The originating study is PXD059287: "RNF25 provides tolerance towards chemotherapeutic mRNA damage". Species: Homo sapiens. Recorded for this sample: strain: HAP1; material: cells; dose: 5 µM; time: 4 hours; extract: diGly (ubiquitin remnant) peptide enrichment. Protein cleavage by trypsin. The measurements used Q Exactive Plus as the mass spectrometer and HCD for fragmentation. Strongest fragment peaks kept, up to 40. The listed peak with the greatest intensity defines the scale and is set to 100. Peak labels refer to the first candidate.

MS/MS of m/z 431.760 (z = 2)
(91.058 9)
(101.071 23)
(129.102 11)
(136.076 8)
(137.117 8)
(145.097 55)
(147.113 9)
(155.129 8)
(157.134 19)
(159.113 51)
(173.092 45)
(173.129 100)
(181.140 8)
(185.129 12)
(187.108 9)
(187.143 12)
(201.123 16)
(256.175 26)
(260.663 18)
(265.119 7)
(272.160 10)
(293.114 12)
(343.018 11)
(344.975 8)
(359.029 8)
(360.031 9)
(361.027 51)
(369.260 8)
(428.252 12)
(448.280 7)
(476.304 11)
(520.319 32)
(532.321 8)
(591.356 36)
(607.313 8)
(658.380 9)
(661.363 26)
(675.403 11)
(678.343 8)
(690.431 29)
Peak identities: {"y1 +R[Label:13C(6)]": 181.140, "y4 +PIE": 520.319, "y4(2+)": 260.663, "y5 +A": 591.356, "y6 +V": 690.431, "b2 +TA": 173.092, "b3 +V": 272.160, "a2": 145.097}
Top hit: TAVAPIER[Label:13C(6)] (fairly confident)
Mods: a heavy SILAC label on R8
Formula: C31[13C]6H65N11O12
Calculated mass: 861.5015 Da
Explained intensity: 30%